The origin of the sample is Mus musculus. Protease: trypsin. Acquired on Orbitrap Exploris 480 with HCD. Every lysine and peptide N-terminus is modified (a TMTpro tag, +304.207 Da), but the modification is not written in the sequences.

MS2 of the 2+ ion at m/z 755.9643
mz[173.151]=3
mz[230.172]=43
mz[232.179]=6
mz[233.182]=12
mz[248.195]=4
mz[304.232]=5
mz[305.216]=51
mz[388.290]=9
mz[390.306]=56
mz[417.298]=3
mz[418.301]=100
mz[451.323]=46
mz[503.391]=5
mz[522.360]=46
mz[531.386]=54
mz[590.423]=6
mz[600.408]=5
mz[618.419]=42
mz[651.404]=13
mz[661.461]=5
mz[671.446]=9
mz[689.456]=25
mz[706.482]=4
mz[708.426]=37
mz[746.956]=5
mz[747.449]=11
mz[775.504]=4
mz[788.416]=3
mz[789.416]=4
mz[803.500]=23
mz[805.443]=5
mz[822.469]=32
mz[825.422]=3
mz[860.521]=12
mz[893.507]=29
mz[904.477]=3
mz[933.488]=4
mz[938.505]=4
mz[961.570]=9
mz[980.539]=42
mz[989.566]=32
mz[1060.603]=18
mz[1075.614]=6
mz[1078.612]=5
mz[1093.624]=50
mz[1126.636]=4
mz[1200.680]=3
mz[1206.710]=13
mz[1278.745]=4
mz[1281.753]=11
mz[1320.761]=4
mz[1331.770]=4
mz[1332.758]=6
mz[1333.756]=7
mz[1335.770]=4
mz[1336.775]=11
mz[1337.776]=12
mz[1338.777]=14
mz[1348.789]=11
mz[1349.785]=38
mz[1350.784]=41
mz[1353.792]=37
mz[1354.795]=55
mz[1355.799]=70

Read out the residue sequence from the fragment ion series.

Precursor m/z 755.9643 at 2+ works out to 1509.914 Da neutral mass.

y series, C-terminal residue first, counted from water plus a proton (19.018):
y1 451.323: +432.305 = K(+304.21)
y2 522.360: +71.037 = A
y3 651.404: +129.044 = E
y4 708.426: +57.022 = G
y5 822.469: +114.043 = N
y6 893.507: +71.038 = A
y7 980.539: +87.032 = S
y8 1093.624: +113.085 = L/I
From the final y ion to the full peptide (MH+): 417.30 = L/I with the terminal +304.21

b fragments, read from the N-terminus, starting with one proton (1.007):
b1 418.301: +417.294 = L/I with the terminal +304.21
b2 531.386: +113.085 = L/I
b3 618.419: +87.033 = S
b4 689.456: +71.037 = A
b5 803.500: +114.044 = N
b6 860.521: +57.021 = G
b7 989.566: +129.045 = E
b8 1060.603: +71.037 = A
What is left from the last b ion to MH+ less water: 432.31 = K(+304.21)

ILSANGEAK, calculated mass 1509.901 Da, is the peptide that was matched. The masses do not tell L from I, so that choice is not read from the ladders.

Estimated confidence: 0.99
Ion assignments:
ion	m/z
b1	418.301
a1	390.306
b2	531.386
tag ion	305.216
y8	1093.624
y2	522.360
y1	451.323
y7	980.539
b3	618.419
y4	708.426
b7	989.566
y5	822.469
y6	893.507
b4	689.456
b5	803.500
b8	1060.603
y3	651.404
b6	860.521
precursor-NH3++	747.449
a7	961.570
b4-H2O	671.446
a3	590.423
y8-H2O	1075.614
precursor-H2O++	746.956
b3-H2O	600.408
a4	661.461
y5-NH3	805.443
a2	503.391
a5	775.504